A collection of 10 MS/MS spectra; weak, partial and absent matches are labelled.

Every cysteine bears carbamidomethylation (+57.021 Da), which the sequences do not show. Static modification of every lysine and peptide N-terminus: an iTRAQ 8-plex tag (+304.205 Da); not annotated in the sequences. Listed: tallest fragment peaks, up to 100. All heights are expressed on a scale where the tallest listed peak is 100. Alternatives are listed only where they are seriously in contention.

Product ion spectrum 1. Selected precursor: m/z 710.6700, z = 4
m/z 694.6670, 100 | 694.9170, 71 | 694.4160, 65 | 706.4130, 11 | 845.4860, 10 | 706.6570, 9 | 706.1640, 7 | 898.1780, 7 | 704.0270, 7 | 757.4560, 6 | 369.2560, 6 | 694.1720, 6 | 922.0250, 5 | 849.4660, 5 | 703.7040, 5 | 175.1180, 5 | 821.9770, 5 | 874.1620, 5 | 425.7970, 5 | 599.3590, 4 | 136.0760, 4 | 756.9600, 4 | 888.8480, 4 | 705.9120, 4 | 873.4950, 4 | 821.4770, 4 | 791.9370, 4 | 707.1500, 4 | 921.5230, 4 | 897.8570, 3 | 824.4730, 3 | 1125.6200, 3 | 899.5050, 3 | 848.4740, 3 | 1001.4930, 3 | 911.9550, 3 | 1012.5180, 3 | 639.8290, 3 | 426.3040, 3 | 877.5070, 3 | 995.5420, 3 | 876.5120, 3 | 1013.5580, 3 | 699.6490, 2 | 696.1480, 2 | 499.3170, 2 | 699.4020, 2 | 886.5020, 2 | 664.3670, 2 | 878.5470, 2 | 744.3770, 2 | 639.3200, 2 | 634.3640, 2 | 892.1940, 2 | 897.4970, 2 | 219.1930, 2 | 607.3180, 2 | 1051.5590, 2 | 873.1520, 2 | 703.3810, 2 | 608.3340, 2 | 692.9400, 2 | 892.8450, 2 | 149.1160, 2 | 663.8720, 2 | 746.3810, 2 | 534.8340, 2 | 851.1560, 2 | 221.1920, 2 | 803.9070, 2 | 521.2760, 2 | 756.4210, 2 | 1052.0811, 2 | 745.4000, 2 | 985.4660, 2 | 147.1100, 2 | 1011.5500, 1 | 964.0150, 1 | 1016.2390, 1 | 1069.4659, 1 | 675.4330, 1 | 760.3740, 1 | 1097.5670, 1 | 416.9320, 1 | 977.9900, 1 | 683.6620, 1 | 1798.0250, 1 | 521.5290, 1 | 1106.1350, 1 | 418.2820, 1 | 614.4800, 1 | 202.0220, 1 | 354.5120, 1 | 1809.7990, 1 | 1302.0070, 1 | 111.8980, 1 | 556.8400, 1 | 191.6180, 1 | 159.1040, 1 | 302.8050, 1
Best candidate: none found

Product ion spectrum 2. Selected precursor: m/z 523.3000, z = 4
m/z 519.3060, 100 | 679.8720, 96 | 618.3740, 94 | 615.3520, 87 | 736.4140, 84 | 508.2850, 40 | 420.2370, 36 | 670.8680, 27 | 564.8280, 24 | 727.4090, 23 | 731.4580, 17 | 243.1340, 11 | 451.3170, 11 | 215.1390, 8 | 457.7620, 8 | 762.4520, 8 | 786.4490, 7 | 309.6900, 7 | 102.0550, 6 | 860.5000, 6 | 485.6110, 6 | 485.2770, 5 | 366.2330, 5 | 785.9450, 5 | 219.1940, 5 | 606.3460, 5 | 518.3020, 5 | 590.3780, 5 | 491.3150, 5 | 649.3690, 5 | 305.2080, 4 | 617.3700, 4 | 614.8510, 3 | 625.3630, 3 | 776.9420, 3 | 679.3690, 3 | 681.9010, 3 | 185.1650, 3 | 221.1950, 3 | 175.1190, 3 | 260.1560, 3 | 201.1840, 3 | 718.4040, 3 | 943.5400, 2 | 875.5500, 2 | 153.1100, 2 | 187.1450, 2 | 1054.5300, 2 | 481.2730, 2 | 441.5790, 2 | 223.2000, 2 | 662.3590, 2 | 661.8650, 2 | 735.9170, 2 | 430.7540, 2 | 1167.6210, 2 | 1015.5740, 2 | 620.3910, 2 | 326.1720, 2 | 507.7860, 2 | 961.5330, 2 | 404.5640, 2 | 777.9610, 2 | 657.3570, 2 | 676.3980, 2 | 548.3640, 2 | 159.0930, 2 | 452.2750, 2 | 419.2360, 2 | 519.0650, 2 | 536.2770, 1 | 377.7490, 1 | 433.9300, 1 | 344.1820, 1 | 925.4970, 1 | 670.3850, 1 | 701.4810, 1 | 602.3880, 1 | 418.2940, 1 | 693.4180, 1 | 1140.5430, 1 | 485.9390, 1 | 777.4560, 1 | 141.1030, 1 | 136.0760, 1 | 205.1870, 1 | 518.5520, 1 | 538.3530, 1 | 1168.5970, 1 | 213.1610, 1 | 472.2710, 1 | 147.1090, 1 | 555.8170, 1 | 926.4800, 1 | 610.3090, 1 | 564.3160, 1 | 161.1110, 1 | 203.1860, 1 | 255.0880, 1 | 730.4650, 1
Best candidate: DVVLETLTCFKR picked at isotope +1
Assignment confidence: 0.99
Labelled peaks: b(2) = 519.3060 | y(8)^2 = 679.8720 | b(3) = 618.3740 | y(7)^2 = 615.3520 | y(9)^2 = 736.4140 | y(5)^2 = 508.2850 | b(1) = 420.2370 | y(8)-H2O^2 = 670.8680 | y(6)^2 = 564.8280 | y(9)-H2O^2 = 727.4090 | b(4) = 731.4580 | int. LE = 243.1340 | int. TL = 215.1390 | y(4)^2 = 457.7620 | y(10)^2+i = 786.4490 | imm(E) = 102.0550 | b(5) = 860.5000 | y(10)^2 = 785.9450 | y(7)-H2O^2 = 606.3460 | a(3) = 590.3780 | a(2) = 491.3150 | y(10)-H2O^2 = 776.9420 | int. VL-CO = 185.1650 | y(1) = 175.1190 | b(6)-H2O = 943.5400 | int. TL-CO = 187.1450 | int. LET-H2O = 326.1720 | y(3)^2 = 377.7490 | int. LET = 344.1820 | prec-H2O^4 = 518.5520 | int. VL = 213.1610 | y(6)-H2O^2 = 555.8170

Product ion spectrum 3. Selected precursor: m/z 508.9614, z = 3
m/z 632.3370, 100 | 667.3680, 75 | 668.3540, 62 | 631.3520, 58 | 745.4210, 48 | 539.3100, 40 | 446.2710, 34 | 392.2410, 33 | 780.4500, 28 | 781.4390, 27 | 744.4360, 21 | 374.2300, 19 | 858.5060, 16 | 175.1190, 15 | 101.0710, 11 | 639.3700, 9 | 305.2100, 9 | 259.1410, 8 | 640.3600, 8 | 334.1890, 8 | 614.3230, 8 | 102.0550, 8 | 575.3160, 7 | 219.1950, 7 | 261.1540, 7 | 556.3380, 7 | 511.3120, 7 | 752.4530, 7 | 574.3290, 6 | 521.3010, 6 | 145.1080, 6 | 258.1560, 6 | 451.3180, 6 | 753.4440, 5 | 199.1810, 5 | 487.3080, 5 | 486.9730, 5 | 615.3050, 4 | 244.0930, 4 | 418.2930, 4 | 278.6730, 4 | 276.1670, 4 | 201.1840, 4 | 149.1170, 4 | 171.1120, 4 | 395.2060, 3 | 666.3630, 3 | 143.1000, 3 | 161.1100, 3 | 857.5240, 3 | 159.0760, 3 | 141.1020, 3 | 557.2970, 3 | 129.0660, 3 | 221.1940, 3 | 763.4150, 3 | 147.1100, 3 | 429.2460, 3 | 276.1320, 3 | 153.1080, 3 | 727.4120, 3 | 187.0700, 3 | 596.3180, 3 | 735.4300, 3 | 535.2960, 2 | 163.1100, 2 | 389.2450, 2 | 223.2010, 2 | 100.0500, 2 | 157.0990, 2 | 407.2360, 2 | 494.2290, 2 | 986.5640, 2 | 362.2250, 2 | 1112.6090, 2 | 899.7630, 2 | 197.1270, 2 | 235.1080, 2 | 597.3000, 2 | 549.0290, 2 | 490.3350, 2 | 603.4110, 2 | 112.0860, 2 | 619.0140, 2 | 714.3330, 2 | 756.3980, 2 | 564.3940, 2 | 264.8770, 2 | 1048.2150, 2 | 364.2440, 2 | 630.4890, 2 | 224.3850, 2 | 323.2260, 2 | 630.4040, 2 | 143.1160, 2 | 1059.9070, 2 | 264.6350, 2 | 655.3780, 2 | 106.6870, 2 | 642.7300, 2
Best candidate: SFQIIGQ[+0.9840]GLTR
Assignment confidence: 0.95
Labelled peaks: y(6) = 632.3370 | b(3) = 667.3680 | y(7) = 745.4210 | b(2) = 539.3100 | y(4) = 446.2710 | b(1) = 392.2410 | b(4) = 780.4500 | y(8) = 858.5060 | y(1) = 175.1190 | imm(Q) = 101.0710 | a(3) = 639.3700 | tag ion = 305.2100 | y(2)-NH3 = 259.1410 | y(6)-H2O = 614.3230 | y(5) = 575.3160 | a(2) = 511.3120 | b(2)-H2O = 521.3010 | y(2)-H2O = 258.1560 | y(6)-NH3 = 615.3050 | int. GQ[+0.9840]G = 244.0930 | y(2) = 276.1670 | int. IG = 171.1120 | int. GQ[+0.9840]-CO = 159.0760 | y(5)-H2O = 557.2970 | y(4)-NH3 = 429.2460 | int. FQ = 276.1320 | y(7)-H2O = 727.4120 | int. GQ[+0.9840] = 187.0700 | y(9) = 986.5640 | imm(R-NH3) = 112.0860

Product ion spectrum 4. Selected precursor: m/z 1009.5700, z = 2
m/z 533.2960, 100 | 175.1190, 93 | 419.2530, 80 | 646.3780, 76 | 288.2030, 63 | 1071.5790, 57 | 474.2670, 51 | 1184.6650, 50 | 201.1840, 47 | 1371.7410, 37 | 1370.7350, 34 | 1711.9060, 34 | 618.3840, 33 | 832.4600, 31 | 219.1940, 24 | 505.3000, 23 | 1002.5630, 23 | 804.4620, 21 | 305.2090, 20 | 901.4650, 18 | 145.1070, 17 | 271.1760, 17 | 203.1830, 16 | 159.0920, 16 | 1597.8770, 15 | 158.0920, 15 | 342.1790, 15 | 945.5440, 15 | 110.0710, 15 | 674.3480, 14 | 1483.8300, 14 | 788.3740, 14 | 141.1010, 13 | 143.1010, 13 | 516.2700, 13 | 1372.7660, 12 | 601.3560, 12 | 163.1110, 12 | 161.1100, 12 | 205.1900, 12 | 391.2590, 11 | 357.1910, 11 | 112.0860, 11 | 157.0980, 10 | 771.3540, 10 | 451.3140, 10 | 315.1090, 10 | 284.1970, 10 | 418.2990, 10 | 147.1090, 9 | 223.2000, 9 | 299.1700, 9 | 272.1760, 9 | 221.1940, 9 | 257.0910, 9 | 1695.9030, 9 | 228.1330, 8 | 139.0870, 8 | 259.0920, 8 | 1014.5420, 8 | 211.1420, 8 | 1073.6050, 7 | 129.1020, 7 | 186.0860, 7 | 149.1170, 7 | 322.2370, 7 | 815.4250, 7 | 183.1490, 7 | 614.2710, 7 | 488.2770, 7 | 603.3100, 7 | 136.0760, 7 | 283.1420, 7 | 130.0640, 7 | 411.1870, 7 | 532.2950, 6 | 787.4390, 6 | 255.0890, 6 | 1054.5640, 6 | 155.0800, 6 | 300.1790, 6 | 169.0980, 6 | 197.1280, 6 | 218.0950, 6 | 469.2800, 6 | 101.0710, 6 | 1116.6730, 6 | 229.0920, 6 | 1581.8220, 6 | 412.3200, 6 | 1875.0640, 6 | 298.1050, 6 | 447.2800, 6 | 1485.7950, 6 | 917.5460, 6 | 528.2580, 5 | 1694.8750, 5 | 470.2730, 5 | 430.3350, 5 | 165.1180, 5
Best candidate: NNLWIGILNAEGELR picked at isotope +2
Assignment confidence: 0.99
Labelled peaks: b(2) = 533.2960 | y(1) = 175.1190 | b(1) = 419.2530 | b(3) = 646.3780 | y(2) = 288.2030 | y(10) = 1071.5790 | y(4) = 474.2670 | y(11) = 1184.6650 | y(12)+i = 1371.7410 | y(12) = 1370.7350 | b(13)-NH3 = 1711.9060 | a(3) = 618.3840 | b(4) = 832.4600 | a(2) = 505.3000 | b(6) = 1002.5630 | a(4) = 804.4620 | y(8) = 901.4650 | y(2)-NH3 = 271.1760 | imm(W) = 159.0920 | y(14) = 1597.8770 | y(1)-NH3 = 158.0920 | b(5) = 945.5440 | y(6) = 674.3480 | y(13) = 1483.8300 | y(7) = 788.3740 | b(2)-NH3 = 516.2700 | a(1) = 391.2590 | int. WIG = 357.1910 | imm(R-NH3) = 112.0860 | y(7)-NH3 = 771.3540 | int. IGI = 284.1970 | int. LNA = 299.1700 | int. NL = 228.1330 | y(9) = 1014.5420 | int. NA = 186.0860 | b(4)-NH3 = 815.4250 | y(5) = 603.3100 | y(10)-NH3 = 1054.5640 | a(5) = 917.5460 | int. LWIG = 470.2730

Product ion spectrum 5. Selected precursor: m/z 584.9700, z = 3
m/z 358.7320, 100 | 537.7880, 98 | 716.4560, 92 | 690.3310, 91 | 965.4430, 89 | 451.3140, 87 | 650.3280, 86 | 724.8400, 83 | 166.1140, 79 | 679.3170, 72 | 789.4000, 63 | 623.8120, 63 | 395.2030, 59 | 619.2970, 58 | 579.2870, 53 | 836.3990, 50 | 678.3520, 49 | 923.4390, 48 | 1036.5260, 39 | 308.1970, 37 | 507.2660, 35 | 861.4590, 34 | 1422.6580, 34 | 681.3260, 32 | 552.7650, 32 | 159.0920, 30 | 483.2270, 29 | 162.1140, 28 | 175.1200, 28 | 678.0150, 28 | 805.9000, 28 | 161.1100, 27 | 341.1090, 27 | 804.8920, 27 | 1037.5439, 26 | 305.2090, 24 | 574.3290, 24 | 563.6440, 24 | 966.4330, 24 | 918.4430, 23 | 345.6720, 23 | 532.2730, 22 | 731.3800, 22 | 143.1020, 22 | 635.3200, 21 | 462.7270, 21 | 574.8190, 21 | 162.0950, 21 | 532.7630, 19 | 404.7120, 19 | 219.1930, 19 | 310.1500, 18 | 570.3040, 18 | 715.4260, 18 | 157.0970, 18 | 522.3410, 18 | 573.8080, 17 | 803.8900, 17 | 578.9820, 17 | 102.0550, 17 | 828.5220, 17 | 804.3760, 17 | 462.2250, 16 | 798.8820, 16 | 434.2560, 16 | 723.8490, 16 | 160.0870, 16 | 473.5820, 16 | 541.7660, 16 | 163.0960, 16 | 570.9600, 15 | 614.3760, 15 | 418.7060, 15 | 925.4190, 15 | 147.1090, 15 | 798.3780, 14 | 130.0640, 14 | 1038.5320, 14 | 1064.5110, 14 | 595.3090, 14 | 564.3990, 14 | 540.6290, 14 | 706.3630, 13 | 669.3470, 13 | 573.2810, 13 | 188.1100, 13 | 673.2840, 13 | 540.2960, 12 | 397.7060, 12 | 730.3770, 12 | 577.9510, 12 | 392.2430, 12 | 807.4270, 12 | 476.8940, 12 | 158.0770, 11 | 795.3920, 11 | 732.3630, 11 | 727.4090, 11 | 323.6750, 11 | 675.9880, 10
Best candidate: SN[+0.9840]GDISVEWERR
Assignment confidence: 0.98
Labelled peaks: y(8)^2 = 537.7880 | y(2)^2 = 166.1140 | b(4) = 679.3170 | y(10)^2 = 623.8120 | prec-NH3^3 = 579.2870 | b(2) = 507.2660 | b(10) = 1422.6580 | y(11)^2 = 681.3260 | imm(W) = 159.0920 | y(1) = 175.1200 | imm(E) = 102.0550 | y(9)^2 = 595.3090 | b(1) = 392.2430 | y(4)^2 = 323.6750

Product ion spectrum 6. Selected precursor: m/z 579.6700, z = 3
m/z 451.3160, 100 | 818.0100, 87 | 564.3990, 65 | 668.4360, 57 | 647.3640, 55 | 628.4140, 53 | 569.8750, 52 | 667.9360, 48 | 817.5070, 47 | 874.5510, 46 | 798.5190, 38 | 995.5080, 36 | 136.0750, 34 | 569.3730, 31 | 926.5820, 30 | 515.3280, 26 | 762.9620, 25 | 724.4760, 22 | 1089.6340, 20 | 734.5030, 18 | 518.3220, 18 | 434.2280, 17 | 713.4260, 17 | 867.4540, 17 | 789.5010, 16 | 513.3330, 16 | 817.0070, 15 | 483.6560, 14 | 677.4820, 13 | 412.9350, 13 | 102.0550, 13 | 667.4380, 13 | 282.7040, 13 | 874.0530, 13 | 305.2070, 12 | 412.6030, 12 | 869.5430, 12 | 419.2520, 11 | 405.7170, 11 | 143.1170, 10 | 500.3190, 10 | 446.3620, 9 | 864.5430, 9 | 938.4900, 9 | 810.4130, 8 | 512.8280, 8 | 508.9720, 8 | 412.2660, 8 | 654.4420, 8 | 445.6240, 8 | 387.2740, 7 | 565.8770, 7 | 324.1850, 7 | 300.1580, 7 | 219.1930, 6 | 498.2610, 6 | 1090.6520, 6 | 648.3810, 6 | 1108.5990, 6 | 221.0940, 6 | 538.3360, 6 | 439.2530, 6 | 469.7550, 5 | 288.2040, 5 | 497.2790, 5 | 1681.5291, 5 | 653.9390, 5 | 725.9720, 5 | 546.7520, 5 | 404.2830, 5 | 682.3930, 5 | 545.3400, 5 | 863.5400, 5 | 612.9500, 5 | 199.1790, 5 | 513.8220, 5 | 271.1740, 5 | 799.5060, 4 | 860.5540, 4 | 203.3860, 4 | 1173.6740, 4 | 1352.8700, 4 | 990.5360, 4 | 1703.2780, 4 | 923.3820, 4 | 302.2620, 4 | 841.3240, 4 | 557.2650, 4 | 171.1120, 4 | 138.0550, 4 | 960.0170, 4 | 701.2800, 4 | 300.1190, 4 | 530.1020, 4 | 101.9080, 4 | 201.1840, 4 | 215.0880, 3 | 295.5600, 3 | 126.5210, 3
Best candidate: NVEYGAGILQVLR picked at isotope +1
Assignment confidence: 0.99
Labelled peaks: b(3) = 647.3640 | y(5) = 628.4140 | y(7) = 798.5190 | b(7) = 995.5080 | imm(Y) = 136.0750 | y(9) = 926.5820 | y(4) = 515.3280 | y(6)-NH3 = 724.4760 | y(10) = 1089.6340 | b(2) = 518.3220 | b(5) = 867.4540 | imm(E) = 102.0550 | y(8) = 869.5430 | b(1) = 419.2520 | b(2)-H2O = 500.3190 | b(6) = 938.4900 | y(3) = 387.2740 | b(8) = 1108.5990 | y(2) = 288.2040 | y(2)-NH3 = 271.1740

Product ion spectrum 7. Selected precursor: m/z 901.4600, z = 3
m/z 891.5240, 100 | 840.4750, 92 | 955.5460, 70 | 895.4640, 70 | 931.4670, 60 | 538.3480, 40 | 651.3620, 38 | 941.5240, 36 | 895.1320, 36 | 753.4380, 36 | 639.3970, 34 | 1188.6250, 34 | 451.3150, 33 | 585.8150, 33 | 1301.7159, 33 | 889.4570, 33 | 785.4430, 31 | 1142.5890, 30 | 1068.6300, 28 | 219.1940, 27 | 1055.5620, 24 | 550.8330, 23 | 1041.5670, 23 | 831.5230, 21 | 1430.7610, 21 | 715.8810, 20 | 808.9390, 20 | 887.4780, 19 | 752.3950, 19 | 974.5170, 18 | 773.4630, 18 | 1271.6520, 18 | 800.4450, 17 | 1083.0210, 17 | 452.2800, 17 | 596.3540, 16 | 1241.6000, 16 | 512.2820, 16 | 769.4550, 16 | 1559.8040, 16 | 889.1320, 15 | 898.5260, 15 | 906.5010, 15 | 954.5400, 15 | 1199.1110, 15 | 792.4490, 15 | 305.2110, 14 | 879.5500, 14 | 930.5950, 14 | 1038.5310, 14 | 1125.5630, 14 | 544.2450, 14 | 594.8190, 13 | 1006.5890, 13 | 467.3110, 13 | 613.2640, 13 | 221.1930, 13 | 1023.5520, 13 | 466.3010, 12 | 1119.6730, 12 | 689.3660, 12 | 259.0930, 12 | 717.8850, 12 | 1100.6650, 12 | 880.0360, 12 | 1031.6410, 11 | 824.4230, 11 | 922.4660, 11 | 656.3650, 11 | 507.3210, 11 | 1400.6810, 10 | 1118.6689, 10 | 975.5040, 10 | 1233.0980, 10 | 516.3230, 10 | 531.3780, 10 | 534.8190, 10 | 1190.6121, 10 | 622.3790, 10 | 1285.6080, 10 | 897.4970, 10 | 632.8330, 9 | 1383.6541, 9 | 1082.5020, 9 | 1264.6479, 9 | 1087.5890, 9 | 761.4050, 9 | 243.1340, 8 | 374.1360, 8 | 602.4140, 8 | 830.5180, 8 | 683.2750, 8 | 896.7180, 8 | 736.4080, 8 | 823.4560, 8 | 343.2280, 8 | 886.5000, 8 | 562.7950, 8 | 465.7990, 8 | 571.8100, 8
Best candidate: FGFLAGGSFLEESNTSNTSK picked at isotope +1
Assignment confidence: 0.99
Labelled peaks: y(5) = 840.4750 | b(7)+i = 955.5460 | prec-NH3^3 = 895.4640 | y(15)^2 = 931.4670 | y(2) = 538.3480 | y(6) = 941.5240 | prec-H2O^3 = 895.1320 | y(4) = 753.4380 | y(3) = 639.3970 | b(9) = 1188.6250 | y(1) = 451.3150 | b(10) = 1301.7159 | y(8) = 1142.5890 | y(7) = 1055.5620 | b(8) = 1041.5670 | b(11) = 1430.7610 | y(9) = 1271.6520 | b(1) = 452.2800 | b(4) = 769.4550 | b(12) = 1559.8040 | b(7) = 954.5400 | tag ion = 305.2110 | y(7)-NH3 = 1038.5310 | y(19)^2 = 1125.5630 | b(8)-H2O = 1023.5520 | int. EE = 259.0930 | y(15)-H2O^2 = 922.4660 | b(3) = 656.3650 | y(10) = 1400.6810 | y(3)-NH3 = 622.3790 | b(6) = 897.4970 | y(10)-NH3 = 1383.6541 | int. LE = 243.1340 | y(4)-NH3 = 736.4080 | y(5)-NH3 = 823.4560 | y(8)-H2O^2 = 562.7950 | y(8)^2 = 571.8100

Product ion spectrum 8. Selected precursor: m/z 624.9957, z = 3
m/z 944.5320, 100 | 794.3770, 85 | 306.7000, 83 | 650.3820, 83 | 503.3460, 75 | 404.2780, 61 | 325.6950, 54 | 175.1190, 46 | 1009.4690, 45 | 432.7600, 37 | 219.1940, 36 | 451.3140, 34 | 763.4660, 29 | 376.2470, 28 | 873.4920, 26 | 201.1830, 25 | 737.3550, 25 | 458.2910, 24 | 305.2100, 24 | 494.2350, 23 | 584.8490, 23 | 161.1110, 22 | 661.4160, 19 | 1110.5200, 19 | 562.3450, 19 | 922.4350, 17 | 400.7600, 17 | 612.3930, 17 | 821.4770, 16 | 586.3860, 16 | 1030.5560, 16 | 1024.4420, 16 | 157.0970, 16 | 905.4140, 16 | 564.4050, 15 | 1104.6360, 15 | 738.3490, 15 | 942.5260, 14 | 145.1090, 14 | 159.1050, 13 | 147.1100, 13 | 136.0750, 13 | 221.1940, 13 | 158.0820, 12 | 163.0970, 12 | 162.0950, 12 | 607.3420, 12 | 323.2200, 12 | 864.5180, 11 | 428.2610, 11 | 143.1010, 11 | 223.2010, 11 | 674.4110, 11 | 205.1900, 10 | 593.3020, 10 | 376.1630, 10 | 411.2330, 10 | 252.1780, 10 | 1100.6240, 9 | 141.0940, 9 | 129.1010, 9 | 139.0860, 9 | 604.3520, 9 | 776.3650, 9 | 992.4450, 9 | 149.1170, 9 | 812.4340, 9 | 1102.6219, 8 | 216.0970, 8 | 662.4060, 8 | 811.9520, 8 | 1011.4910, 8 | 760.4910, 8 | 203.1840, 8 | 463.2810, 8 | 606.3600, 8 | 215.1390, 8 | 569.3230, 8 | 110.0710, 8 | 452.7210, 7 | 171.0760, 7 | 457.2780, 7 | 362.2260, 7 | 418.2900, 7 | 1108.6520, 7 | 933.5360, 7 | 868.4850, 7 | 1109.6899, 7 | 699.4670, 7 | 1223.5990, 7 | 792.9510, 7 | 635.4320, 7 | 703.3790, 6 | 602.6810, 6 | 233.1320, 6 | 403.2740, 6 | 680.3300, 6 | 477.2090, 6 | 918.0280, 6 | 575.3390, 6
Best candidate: VVM[+15.9949]ITSQGGSVTW[+31.9898]R
Assignment confidence: 0.90
Labelled peaks: y(7) = 794.3770 | b(3) = 650.3820 | b(2) = 503.3460 | b(1) = 404.2780 | y(1) = 175.1190 | y(9) = 1009.4690 | b(4) = 763.4660 | y(6) = 737.3550 | tag ion = 305.2100 | y(3) = 494.2350 | y(10) = 1110.5200 | y(8) = 922.4350 | b(3)-CH4SO = 586.3860 | y(8)-NH3 = 905.4140 | b(5) = 864.5180 | y(4) = 593.3020 | y(2)-NH3 = 376.1630 | y(7)-H2O = 776.3650 | y(9)-NH3 = 992.4450 | y(8)-H2O^2 = 452.7210 | b(6)-H2O = 933.5360 | b(4)-CH4SO = 699.4670 | y(11) = 1223.5990 | y(5) = 680.3300 | y(3)-NH3 = 477.2090

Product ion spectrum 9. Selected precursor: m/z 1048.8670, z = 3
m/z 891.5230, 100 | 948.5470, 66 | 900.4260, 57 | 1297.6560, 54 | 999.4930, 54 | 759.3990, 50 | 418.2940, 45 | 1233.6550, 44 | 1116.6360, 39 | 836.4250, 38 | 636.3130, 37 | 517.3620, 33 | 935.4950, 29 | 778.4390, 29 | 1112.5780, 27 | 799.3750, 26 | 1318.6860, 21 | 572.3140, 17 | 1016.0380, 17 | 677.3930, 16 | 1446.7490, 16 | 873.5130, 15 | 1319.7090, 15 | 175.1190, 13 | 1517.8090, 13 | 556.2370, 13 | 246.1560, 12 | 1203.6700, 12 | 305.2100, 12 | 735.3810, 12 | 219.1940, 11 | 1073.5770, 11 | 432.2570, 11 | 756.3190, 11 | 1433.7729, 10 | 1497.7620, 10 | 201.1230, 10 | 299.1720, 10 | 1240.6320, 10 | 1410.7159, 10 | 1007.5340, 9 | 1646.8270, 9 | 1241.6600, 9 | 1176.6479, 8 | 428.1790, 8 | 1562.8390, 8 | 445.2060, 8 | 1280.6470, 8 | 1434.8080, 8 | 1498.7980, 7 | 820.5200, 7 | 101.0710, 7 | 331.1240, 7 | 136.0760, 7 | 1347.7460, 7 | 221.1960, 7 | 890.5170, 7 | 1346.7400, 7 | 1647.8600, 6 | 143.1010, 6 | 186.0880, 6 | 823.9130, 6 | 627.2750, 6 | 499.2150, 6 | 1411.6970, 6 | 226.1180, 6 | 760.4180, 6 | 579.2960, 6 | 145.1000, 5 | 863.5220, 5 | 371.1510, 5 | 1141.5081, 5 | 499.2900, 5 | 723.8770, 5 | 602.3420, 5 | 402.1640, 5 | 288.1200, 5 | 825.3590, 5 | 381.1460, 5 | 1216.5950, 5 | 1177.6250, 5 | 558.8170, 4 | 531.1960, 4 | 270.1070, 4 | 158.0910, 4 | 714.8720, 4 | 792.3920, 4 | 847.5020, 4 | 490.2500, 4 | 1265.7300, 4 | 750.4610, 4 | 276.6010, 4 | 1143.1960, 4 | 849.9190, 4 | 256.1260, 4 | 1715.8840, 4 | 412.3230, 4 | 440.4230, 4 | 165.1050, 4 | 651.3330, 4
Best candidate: IVCTIGPASDQAESLGQLVTYGM[+15.9949]SVAR picked at isotope +1
Assignment confidence: 0.99
Labelled peaks: b(5) = 891.5230 | b(6) = 948.5470 | y(8) = 900.4260 | y(12) = 1297.6560 | y(9) = 999.4930 | b(1) = 418.2940 | y(12)-CH4SO = 1233.6550 | b(8) = 1116.6360 | y(8)-CH4SO = 836.4250 | y(6) = 636.3130 | b(2) = 517.3620 | y(9)-CH4SO = 935.4950 | b(4) = 778.4390 | y(10) = 1112.5780 | y(7) = 799.3750 | b(10) = 1318.6860 | y(6)-CH4SO = 572.3140 | b(3) = 677.3930 | b(11) = 1446.7490 | b(5)-H2O = 873.5130 | y(1) = 175.1190 | b(12) = 1517.8090 | y(2) = 246.1560 | b(9) = 1203.6700 | tag ion = 305.2100 | y(7)-CH4SO = 735.3810 | y(4) = 432.2570 | y(14)-CH4SO = 1433.7729 | y(14) = 1497.7620 | int. SL = 201.1230 | int. LGQ = 299.1720 | y(11) = 1240.6320 | y(13) = 1410.7159 | b(13) = 1646.8270 | y(12)-NH3 = 1280.6470 | imm(Q) = 101.0710 | int. SDQ = 331.1240 | imm(Y) = 136.0760 | y(13)-CH4SO+i = 1347.7460 | y(13)-CH4SO = 1346.7400 | int. GQ = 186.0880 | int. PASDQ = 499.2150 | int. GPA = 226.1180 | b(4)-H2O = 760.4180 | y(5) = 579.2960 | int. ASDQ = 402.1640 | int. AES = 288.1200 | int. AES-H2O = 270.1070 | y(1)-NH3 = 158.0910 | b(14)-H2O = 1715.8840

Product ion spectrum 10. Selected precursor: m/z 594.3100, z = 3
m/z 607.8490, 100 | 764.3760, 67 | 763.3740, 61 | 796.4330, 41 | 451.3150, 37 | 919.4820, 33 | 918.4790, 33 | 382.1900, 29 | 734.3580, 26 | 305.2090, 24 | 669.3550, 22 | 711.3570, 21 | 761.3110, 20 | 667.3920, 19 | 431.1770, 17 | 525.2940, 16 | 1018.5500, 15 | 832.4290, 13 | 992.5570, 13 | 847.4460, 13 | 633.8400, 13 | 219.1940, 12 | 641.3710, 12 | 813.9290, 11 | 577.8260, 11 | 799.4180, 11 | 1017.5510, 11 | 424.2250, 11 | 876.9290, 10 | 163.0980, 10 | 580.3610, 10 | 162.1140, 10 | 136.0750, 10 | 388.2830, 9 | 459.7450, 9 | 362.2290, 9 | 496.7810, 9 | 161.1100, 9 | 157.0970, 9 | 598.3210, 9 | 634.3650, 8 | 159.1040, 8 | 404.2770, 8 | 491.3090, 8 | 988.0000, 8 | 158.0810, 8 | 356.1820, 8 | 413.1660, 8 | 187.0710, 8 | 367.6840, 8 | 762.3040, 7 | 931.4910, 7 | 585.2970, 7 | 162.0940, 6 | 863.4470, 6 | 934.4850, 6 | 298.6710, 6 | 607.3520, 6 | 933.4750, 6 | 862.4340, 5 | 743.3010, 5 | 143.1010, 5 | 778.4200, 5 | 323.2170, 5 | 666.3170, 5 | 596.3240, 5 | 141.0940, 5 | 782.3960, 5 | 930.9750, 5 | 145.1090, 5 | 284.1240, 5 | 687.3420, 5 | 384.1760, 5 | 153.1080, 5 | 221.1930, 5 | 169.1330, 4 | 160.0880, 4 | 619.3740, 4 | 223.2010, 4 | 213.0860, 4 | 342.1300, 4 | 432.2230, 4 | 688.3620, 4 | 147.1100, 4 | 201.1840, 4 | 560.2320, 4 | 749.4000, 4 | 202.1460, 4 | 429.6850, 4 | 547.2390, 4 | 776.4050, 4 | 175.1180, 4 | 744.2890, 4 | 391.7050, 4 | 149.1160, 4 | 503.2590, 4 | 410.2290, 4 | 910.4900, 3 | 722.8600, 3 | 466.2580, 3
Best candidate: QDADIAVPYDAAAR picked at isotope +1
Assignment confidence: 0.99
Labelled peaks: y(7)+i = 764.3760 | y(7) = 763.3740 | b(6)+i = 919.4820 | b(6) = 918.4790 | y(7)^2 = 382.1900 | b(4) = 734.3580 | tag ion = 305.2090 | b(7)+i = 1018.5500 | b(5) = 847.4460 | b(7) = 1017.5510 | imm(Y) = 136.0750 | y(9)+i = 934.4850 | y(9) = 933.4750 | y(8) = 862.4340 | y(6) = 666.3170 | y(1) = 175.1180 | y(5) = 503.2590

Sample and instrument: The analysed material came from Phaeodactylum tricornutum. Trypsin digestion, iTRAQ 8-plex labelling, fractionation, IMAC phosphopeptide enrichment for phospho runs, LC-MS/MS on LTQ Orbitrap Velos or Velos Pro. Enzyme: trypsin. Data were collected on LTQ Orbitrap Velos.